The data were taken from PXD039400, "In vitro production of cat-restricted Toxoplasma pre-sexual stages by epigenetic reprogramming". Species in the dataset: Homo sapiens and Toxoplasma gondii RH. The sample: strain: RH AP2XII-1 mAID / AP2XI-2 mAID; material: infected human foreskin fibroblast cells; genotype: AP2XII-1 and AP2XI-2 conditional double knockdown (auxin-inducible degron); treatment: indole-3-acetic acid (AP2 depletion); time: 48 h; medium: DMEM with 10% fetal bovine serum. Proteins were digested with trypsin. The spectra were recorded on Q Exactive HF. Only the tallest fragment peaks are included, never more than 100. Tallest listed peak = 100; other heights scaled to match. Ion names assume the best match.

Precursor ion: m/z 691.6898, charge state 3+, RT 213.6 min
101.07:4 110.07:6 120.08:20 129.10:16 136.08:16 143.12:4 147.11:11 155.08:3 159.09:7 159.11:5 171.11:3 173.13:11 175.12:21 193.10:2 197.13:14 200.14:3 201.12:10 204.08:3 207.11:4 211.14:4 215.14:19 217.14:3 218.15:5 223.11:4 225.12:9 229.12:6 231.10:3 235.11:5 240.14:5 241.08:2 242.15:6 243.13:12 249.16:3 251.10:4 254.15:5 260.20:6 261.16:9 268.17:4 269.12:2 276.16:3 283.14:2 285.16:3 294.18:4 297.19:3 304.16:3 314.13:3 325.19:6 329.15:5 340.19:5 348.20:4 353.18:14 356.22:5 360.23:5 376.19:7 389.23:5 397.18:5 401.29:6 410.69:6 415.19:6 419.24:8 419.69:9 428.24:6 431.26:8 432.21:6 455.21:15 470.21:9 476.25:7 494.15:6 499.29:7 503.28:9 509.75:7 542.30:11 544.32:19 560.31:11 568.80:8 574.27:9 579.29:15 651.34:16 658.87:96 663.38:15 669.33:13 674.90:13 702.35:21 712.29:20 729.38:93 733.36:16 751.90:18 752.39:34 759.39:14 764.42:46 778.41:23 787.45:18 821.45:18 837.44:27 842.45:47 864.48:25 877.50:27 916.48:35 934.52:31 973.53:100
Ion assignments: y1 +K at 147.11, y2 +A at 218.15, y4 +AA at 360.23, y5 +A at 431.26, y6 +E at 560.31, y10 at 973.53, y14++ at 751.90, b2 +EL at 243.13, y1-H2O at 129.10, y2-H2O at 200.14, y2-NH3 at 201.12, y15-H2O++ at 778.41, b2-H2O at 225.12, b3-H2O at 353.18, a2 at 215.14, int QEA at 329.15, immonium Q at 101.07, immonium W at 159.09
Top candidate: ELQEAWTEIGEKVEAAAAK
Match probability: 99%
Close rivals: nothing close
Modified residues: none
Monoisotopic mass: 2072.0426 Da
Intensity explained: 21%
Bond coverage: 8 of 18
Organism: Toxoplasma gondii